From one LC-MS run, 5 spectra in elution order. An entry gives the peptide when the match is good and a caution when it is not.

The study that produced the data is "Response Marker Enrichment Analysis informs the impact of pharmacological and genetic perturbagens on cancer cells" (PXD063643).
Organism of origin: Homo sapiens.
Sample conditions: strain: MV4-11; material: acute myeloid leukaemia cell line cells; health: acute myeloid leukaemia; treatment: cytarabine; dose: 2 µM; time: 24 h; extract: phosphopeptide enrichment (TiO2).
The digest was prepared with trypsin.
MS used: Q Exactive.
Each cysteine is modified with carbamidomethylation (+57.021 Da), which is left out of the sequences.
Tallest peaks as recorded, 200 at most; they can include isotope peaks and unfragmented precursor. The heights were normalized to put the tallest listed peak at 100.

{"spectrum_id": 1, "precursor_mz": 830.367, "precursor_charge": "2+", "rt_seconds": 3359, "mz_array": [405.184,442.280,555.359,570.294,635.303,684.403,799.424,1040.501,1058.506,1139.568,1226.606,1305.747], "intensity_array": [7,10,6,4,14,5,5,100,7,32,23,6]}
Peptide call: TSFSVGS[Phospho]DDELGPIR 98%
Explained intensity: 88%
Source protein: Rho GTPase-activating protein 35 (ARHGAP35, Q9NRY4)
Organism: Homo sapiens
Neutral mass: 1658.719 Da
Residues the ladder does not order: T1-D8, G12-R15
Identified fragments:
405.184 b4-H2O
442.280 y4
555.359 y5
570.294 y11-H3PO4^2
684.403 y6
799.424 y7
1040.501 y10-H3PO4
1139.568 y11-H3PO4
1226.606 y12-H3PO4

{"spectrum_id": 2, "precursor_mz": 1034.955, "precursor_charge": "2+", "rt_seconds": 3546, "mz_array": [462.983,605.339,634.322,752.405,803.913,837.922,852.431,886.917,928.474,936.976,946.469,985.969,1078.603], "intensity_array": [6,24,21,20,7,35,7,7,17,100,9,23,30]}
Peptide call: TPS[Phospho]SEEIS[Phospho]PTKFPGLYR 35% or TPSS[Phospho]EEIS[Phospho]PTKFPGLYR 30% or T[Phospho]PSSEEIS[Phospho]PTKFPGLYR 10% or TPS[Phospho]S[Phospho]EEISPTKFPGLYR 5% or another sequence or form 20%
Source protein: RalA-binding protein 1 (RALBP1, Q15311)
Organism: Homo sapiens
Neutral mass: 2067.895 Da
Identified fragments (best match):
605.339 y5
752.405 y6
886.917 y15-H3PO4^2
985.969 prec-H3PO4^2
1078.603 y9

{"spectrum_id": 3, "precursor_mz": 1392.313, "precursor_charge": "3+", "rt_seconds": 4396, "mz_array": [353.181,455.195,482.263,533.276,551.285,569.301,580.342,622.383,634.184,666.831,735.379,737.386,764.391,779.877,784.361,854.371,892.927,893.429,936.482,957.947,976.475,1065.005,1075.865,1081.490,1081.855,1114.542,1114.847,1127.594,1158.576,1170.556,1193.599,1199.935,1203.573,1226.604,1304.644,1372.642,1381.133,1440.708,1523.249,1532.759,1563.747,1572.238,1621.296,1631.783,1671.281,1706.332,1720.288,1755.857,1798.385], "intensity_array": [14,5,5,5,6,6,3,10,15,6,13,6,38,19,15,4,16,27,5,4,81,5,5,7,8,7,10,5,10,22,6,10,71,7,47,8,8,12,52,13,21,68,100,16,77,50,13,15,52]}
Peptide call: LAEAPSPAPTPSPTPVEDLGPQTSTS[Phospho]PGRLS[Phospho]PDFAEELR 15% or LAEAPSPAPTPSPT[Phospho]PVEDLGPQTSTSPGRLS[Phospho]PDFAEELR 10% or LAEAPSPAPTPS[Phospho]PTPVEDLGPQTSTSPGRLS[Phospho]PDFAEELR 5% or another sequence or form 70%
Neutral mass: 4173.917 Da
Identified fragments (best match):
353.181 APSP internal
482.263 b5
551.285 b6-H2O
569.301 b6
737.386 b8
764.391 y6
976.475 y8
1158.576 y10-H3PO4
1381.133 y24^2
1523.249 y28-H3PO4^2
1572.238 y28^2
1671.281 y30^2
1706.332 y32-H3PO4^2
1798.385 y34-H3PO4^2

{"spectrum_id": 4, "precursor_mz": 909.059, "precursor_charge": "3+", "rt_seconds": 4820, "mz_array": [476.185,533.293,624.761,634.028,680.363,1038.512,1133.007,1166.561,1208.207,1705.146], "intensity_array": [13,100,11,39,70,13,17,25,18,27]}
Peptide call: NYS[Phospho]EVIEVDESDVEEDIFPTTSK 35% or NYSEVIEVDES[Phospho]DVEEDIFPTTSK 20% or NY[Phospho]SEVIEVDESDVEEDIFPTTSK 5% or another sequence or form 40%
Neutral mass: 2724.155 Da
Identified fragments (best match):
476.185 b4-H3PO4
533.293 y5
680.363 y6
1166.561 y10

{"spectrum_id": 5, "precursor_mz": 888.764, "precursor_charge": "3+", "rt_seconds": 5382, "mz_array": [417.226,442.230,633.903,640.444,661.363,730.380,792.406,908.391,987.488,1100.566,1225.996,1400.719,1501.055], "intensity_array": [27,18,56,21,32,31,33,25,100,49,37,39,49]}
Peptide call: PSS[Phospho]LLGAAMPASTSAAALQEALENAGR 30% or PS[Phospho]SLLGAAMPASTSAAALQEALENAGR 30% or another sequence or form 40%
Neutral mass: 2663.270 Da
Identified fragments (best match):
417.226 y4
442.230 ALQE internal
730.380 y7
908.391 b9
987.488 y9
1100.566 y10
1400.719 y14